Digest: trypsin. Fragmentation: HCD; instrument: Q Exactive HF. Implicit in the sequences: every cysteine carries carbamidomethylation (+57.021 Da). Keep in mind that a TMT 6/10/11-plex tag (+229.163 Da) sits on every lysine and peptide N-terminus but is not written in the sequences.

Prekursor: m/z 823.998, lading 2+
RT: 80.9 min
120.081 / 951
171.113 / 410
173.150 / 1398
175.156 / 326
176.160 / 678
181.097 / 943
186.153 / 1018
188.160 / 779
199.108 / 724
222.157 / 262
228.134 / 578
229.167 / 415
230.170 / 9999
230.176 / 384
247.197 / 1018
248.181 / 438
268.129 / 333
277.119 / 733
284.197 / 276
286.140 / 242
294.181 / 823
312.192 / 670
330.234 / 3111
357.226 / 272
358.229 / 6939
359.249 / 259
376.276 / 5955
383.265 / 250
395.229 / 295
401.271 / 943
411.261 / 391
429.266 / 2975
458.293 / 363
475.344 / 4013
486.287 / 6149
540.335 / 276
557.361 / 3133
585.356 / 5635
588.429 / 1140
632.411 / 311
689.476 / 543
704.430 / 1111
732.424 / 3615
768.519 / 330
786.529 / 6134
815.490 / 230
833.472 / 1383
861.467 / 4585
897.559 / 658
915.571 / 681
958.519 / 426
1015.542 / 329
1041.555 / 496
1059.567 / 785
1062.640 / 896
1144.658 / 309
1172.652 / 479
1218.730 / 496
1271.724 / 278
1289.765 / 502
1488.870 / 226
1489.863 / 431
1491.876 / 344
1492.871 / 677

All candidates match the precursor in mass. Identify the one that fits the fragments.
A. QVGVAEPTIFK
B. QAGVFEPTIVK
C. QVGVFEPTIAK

Answer: B, QAGVFEPTIVK. b and y ions matched to peaks: 4 for A, 20 for B and 4 for C.

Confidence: 0.99
What each peak is: 376.276 = y1; 475.344 = y2; 588.429 = y3; 689.476 = y4; 786.529 = y5; 915.571 = y6; 458.293 = y6^2; 1062.640 = y7; 1218.730 = y9; 1289.765 = y10; 358.229 = b1; 429.266 = b2; 486.287 = b3; 585.356 = b4; 732.424 = b5; 861.467 = b6; 958.519 = b7; 1059.567 = b8; 1172.652 = b9; 1271.724 = b10; 359.249 = y1-NH3; 768.519 = y5-H2O; 897.559 = y6-H2O; 1041.555 = b8-H2O; 330.234 = a1; 401.271 = a2; 557.361 = a4; 704.430 = a5; 833.472 = a6; 1144.658 = a9; 815.490 = parent-NH3^2; 171.113 = internal PT-CO; 181.097 = internal PT-H2O; 199.108 = internal PT; 228.134 = internal AGV; 277.119 = internal FE; 294.181 = internal PTI-H2O; 312.192 = internal PTI; 411.261 = internal PTIV; 120.081 = Imm-F; 230.170 = intact tag